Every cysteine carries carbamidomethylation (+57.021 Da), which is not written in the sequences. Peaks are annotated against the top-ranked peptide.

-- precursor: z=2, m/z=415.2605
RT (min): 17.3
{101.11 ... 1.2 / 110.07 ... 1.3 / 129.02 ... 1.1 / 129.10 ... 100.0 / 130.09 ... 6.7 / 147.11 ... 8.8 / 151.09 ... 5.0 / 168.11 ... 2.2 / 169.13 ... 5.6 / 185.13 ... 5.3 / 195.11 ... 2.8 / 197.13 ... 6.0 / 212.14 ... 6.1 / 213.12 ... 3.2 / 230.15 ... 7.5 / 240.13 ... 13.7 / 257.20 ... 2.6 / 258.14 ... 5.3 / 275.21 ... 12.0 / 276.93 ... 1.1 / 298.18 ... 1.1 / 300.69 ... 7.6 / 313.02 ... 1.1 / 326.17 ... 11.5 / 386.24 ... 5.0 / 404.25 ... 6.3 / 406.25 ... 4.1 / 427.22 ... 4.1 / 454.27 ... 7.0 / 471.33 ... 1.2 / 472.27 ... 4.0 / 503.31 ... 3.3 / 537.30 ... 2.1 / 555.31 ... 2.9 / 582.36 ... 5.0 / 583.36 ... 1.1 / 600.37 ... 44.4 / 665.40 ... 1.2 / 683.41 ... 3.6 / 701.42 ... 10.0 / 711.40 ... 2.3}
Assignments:
147.11 → y1 +K
275.21 → y2 +K
404.25 → y3 +E
503.31 → y4 +V
600.37 → y5 +P
300.69 → y5++
701.42 → y6 +T
230.15 → b2 +KT
555.31 → b5 +PVE
683.41 → b6 +K
129.10 → y1-H2O
130.09 → y1-NH3
257.20 → y2-H2O
386.24 → y3-H2O
582.36 → y5-H2O
212.14 → b2-H2O
213.12 → b2-NH3
537.30 → b5-H2O
665.40 → b6-H2O
101.11 → a1
406.25 → parent-H2O++
169.13 → internal-PV-CO
197.13 → internal-PV
240.13 → internal-EK-H2O
258.14 → internal-EK
298.18 → internal-TPV
326.17 → internal-PVE
427.22 → internal-TPVE
454.27 → internal-PVEK
Top candidate: KTPVEKK
Estimated confidence: confident, 99%
Runners-up: none
Matched intensity: 91%
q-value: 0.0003
Protein match: Ras-related protein Rap-1A (RAP1A, P62834)
Residues: 168-174
Species: Homo sapiens
Precursor neutral mass: 828.506 Da
Order taken from the database: none

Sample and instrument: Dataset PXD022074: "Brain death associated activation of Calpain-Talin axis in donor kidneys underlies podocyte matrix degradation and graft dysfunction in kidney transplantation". The sample analysed here came from Homo sapiens. Sample details: run type: fraction series; material: kidney cortex biopsy, pooled; fraction: gel slice 20. Digest: trypsin. Acquisition instrument: Q Exactive HF.